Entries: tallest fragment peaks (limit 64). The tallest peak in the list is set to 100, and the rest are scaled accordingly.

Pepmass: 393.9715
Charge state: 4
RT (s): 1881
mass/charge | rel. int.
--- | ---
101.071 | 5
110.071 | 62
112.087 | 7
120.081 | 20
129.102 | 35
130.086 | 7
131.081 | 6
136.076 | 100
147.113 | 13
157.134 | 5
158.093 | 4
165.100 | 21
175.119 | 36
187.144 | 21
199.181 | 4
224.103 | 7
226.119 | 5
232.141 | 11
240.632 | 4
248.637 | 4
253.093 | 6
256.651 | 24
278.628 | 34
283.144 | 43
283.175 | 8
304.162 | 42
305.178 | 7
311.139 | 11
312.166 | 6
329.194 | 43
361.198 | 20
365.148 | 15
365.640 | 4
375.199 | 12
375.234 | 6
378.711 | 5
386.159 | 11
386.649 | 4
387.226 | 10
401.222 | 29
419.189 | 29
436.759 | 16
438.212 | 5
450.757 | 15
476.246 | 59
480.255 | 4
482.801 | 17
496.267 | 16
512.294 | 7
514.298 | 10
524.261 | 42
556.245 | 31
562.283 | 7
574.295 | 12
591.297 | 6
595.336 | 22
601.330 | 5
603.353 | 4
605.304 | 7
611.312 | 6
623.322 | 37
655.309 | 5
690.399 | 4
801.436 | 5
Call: KLEHGVHVVSGTPGR - very likely, 90%
PTMs: none | Elemental formula: C68H113N23O20 | Calculated monoisotopic mass: 1571.8532 Da | Precursor error: +2.3 ppm | Matched intensity: 25% | Bonds covered: 6 of 14 | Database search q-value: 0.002 | Order not shown by the fragments: K1-H7, S10-T12
Fragment annotation: imm H 110.071, y3 329.194, y1 175.119, b7^2 401.222, y3^2 165.100, y10-NH3^2 496.267, b8^2 450.757, y6 574.295, y2 232.141, imm R-NH3 112.087, y3-NH3 312.166, b7 801.436, y1-NH3 158.093

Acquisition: Sample conditions: organism: Phelipanche ramosa; material: seeds. Proteins were cut into peptides with trypsin. Acquisition details: instrument Orbitrap Exploris 240, fragmentation HCD.